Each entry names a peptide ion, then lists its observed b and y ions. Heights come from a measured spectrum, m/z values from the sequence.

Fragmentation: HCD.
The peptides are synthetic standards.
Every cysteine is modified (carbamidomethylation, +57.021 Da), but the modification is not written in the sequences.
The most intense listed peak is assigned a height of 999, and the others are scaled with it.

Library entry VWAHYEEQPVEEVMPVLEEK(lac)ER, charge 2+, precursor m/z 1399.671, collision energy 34
175.1190 (383) "y1"
494.2510 (760) "b4"
504.2776 (227) "y3"
657.3143 (338) "b5"
786.3569 (203) "b6"
875.4469 (230) "y6"
915.3995 (364) "b7"
974.5153 (218) "y7"
1043.4581 (423) "b8"
1071.5681 (999) "y8"
1202.6085 (301) "y9"
1301.6770 (268) "y10"
1430.7196 (221) "y11"
1755.8833 (996) "y14"

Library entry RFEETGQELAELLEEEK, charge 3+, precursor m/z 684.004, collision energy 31
147.1128 (206) "y1"
203.1026 (4) "y3++"
276.1554 (218) "y2"
281.6346 (6) "b4++"
304.1768 (47) "b2"
324.1660 (34) "y5++"
380.7080 (14) "y6++"
405.1980 (206) "y3"
424.6985 (37) "b7++"
433.2194 (49) "b3"
445.2293 (6) "y7++"
489.2198 (290) "b8++"
534.2406 (453) "y4"
537.2899 (37) "y9++"
545.7618 (82) "b9++"
562.2620 (258) "b4"
581.2804 (64) "b10++"
645.8017 (41) "b11++"
647.3246 (349) "y5"
663.3097 (355) "b5"
694.3512 (7) "y12++"
702.3437 (43) "b12++"
720.3311 (183) "b6"
758.8857 (3) "b13++"
760.4087 (354) "y6"
823.4070 (17) "b14++"
848.3897 (448) "b7"
889.4513 (474) "y7"
952.4496 (21) "b16++"
960.4884 (584) "y8"
977.4323 (999) "b8"
1073.5725 (120) "y9"
1090.5164 (144) "b9"
1161.5535 (69) "b10"
1202.6151 (95) "y10"
1290.5961 (110) "b11"
1403.6802 (25) "b12"

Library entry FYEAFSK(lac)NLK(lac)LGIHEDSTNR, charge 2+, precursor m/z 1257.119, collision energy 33
175.1190 (999) "y1"
311.1390 (545) "b2"
858.3701 (768) "y7"
1028.4756 (986) "y9"
1141.5596 (600) "y10"

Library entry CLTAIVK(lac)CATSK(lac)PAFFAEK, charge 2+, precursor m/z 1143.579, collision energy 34
147.1128 (98) "y1"
276.1554 (40) "y2"
347.1925 (157) "y3"
494.2609 (232) "y4"
641.3293 (180) "y5"
712.3665 (38) "y6"
809.4192 (999) "y7"
1009.5353 (154) "y8"
1096.5674 (98) "y9"
1197.6150 (106) "y10"
1268.6521 (123) "y11"

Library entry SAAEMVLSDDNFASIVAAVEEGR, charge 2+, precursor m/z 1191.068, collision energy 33
159.0764 (90) "b2"
175.1190 (194) "y1"
230.1135 (212) "b3"
232.1404 (277) "y2"
359.1561 (421) "b4"
361.1830 (235) "y3"
490.1966 (305) "b5"
490.2256 (365) "y4"
589.2650 (100) "b6"
589.2940 (210) "y5"
660.3311 (287) "y6"
702.3491 (77) "b7"
731.3682 (547) "y7"
830.4366 (611) "y8"
943.5208 (180) "y9"
1030.5527 (465) "y10"
1101.5898 (585) "y11"
1248.6583 (183) "y12"
1362.7012 (317) "y13"
1477.7281 (310) "y14"
1592.7551 (335) "y15"
1679.7871 (999) "y16"
1792.8422 (620) "b18"
1792.8712 (620) "y17"
1891.9106 (174) "b19"
1891.9396 (174) "y18"

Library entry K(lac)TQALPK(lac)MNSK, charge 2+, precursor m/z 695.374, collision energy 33
147.1128 (295) "y1"
234.1448 (59) "y2"
302.1711 (167) "b2"
348.1878 (89) "y3"
430.2296 (82) "b3"
479.2282 (112) "y4"
501.2667 (145) "b4"
679.3444 (76) "y5"
776.3971 (999) "y6"
889.4811 (192) "y7"
960.5182 (180) "y8"
1088.5769 (122) "y9"
1189.6245 (98) "y10"

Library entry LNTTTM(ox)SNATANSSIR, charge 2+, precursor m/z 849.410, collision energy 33
175.1190 (199) "y1"
228.1343 (410) "b2"
288.2030 (51) "y2"
329.1819 (178) "b3"
375.2350 (98) "y3"
462.2671 (179) "y4"
576.3100 (277) "y5"
634.7986 (36) "y12++"
647.3471 (390) "y6"
748.3948 (628) "y7"
819.4319 (512) "y8"
933.4749 (455) "y9"
1020.5068 (999) "y10"
1167.5422 (365) "y11"
1268.5900 (396) "y12"
1369.6376 (165) "y13"
1470.6853 (76) "y14"

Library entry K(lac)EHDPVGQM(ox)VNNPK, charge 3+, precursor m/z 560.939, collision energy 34
147.1128 (116) "y1"
244.1656 (342) "y2"
291.6295 (125) "b4++"
330.1660 (24) "b2"
340.1559 (137) "b5++"
358.2085 (156) "y3"
359.6812 (22) "y6++"
389.6901 (70) "b6++"
418.2009 (21) "b7++"
467.2249 (137) "b3"
472.2514 (329) "y4"
482.2302 (58) "b8++"
555.7479 (33) "b9++"
571.3198 (501) "y5"
582.2518 (999) "b4"
679.3046 (400) "b5"
718.3552 (443) "y6"
778.3730 (401) "b6"
835.3945 (208) "b7"
846.4138 (37) "y7"
903.4353 (240) "y8"
963.4531 (133) "b8"

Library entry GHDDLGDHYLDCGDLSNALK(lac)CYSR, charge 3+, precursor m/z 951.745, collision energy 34
175.1190 (494) "y1"
195.0876 (999) "b2"
262.1510 (254) "y2"
310.1146 (219) "b3"
424.1701 (591) "b8++"
425.1415 (360) "b4"
425.2143 (306) "y3"
505.7018 (268) "b9++"
538.2256 (278) "b5"
562.2438 (64) "b10++"
619.7573 (280) "b11++"
710.2740 (323) "b7"
728.2833 (118) "b13++"
785.7968 (57) "b14++"
847.3329 (399) "b8"
1010.3962 (264) "b9"
1123.4803 (241) "b10"
1238.5072 (287) "b11"
1296.5419 (136) "b22++"
1330.0736 (55) "y22++"
1455.6897 (144) "y12"
1730.7472 (186) "y14"

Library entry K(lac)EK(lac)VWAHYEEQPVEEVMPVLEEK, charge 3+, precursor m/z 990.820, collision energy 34
147.1128 (323) "y1"
276.1554 (143) "y2"
330.1660 (380) "b2"
405.1980 (132) "y3"
512.2665 (319) "b7++"
518.2820 (376) "y4"
530.2820 (552) "b3"
629.3505 (114) "b4"
658.3195 (111) "b9++"
714.4033 (999) "y6"
722.8408 (116) "b10++"
845.4437 (416) "y7"
886.4669 (100) "b6"
944.5121 (182) "y8"
1013.9733 (78) "b15++"
1023.5258 (215) "b7"
1073.5547 (116) "y9"
1186.5891 (157) "b8"
1202.5973 (279) "y10"
1301.6658 (133) "y11"
1315.6317 (145) "b9"
1398.7185 (281) "y12"
1444.6743 (244) "b10"
1572.7329 (216) "b11"

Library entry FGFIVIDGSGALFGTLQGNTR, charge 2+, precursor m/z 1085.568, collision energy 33
175.1190 (352) "y1"
205.0972 (235) "b2"
352.1656 (958) "b3"
447.2310 (196) "y4"
465.2496 (333) "b4"
564.3181 (236) "b5"
575.2896 (145) "y5"
677.4021 (71) "b6"
688.3737 (103) "y6"
789.4213 (163) "y7"
846.4428 (461) "y8"
993.5040 (505) "b10"
993.5112 (505) "y9"
1064.5411 (76) "b11"
1106.5953 (450) "y10"
1177.6252 (197) "b12"
1177.6324 (197) "y11"
1234.6538 (531) "y12"
1321.6859 (299) "y13"
1378.7074 (999) "y14"
1493.7343 (976) "y15"
1606.8184 (737) "y16"
1705.8867 (396) "y17"

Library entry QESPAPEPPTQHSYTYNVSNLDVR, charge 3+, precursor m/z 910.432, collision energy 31
175.1190 (204) "y1"
195.1108 (7) "y3++"
258.1085 (267) "b2"
274.1874 (667) "y2"
345.1405 (264) "b3"
352.1903 (28) "y6++"
389.2143 (9) "y3"
513.2303 (69) "b5"
610.2831 (228) "b6"
616.3413 (29) "y5"
650.3018 (11) "b12++"
672.3331 (4) "y11++"
703.3734 (236) "y6"
715.8492 (38) "y12++"
836.3785 (87) "b8"
848.4079 (31) "y14++"
916.4847 (64) "y8"
947.4581 (107) "y16++"
995.9845 (999) "y17++"
1057.4767 (18) "b19++"
1079.5480 (48) "y9"
1109.0322 (361) "y19++"
1144.5508 (21) "y20++"
1162.5375 (28) "b11"
1180.5957 (60) "y10"
1193.0771 (161) "y21++"
1236.5931 (87) "y22++"
1343.6591 (70) "y11"
1430.6910 (90) "y12"
1796.8562 (4) "y15"